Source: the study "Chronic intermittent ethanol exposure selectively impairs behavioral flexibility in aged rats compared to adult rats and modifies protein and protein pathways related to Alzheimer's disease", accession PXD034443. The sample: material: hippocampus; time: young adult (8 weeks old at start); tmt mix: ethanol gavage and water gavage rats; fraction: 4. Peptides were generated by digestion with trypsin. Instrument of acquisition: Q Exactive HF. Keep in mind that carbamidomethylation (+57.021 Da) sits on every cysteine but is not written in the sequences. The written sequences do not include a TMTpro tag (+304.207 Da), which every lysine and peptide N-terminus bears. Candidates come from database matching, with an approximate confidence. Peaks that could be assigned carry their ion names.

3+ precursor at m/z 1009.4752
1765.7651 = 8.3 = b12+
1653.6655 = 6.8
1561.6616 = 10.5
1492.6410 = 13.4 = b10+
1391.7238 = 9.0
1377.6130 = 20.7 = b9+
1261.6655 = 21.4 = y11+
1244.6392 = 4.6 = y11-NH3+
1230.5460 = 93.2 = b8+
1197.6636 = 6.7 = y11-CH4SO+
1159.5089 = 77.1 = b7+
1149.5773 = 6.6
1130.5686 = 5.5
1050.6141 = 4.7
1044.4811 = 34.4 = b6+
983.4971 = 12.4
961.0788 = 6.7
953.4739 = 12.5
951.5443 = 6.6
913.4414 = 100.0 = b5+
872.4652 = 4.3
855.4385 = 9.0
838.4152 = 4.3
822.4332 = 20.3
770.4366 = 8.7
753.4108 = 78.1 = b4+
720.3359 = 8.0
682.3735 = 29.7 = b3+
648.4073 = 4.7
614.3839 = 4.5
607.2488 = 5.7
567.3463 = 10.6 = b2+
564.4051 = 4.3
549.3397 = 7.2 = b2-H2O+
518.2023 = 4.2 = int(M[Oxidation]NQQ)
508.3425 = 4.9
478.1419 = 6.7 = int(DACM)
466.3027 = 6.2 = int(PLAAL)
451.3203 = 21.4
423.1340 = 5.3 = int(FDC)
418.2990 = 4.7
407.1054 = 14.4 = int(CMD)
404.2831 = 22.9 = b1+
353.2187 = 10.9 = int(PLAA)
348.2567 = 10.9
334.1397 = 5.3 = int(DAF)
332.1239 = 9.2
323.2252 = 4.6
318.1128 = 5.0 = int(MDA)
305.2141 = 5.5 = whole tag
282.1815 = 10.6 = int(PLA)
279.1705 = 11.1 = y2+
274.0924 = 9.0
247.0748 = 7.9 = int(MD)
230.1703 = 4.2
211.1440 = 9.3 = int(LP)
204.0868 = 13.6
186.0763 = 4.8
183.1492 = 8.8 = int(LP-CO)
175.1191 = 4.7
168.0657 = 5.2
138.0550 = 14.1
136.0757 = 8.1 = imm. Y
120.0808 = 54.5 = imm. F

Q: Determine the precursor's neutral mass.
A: With 1.00728 as the proton mass, (m/z − 1.00728) × 3 = 3025.404 Da.

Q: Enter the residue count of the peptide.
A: Number of residues: 23.

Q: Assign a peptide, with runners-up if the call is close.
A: {"VYDACMDAFDCLPLAALM[Oxidation]NQQFL": "good", "VYDACMDAFDCLP[Oxidation]LAALMNQQFL": "speculative"}

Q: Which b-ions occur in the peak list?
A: b1, b2, b3, b4, b5, b6, b7, b8, b9, b10 and b12.

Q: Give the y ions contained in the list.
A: y2 and y11.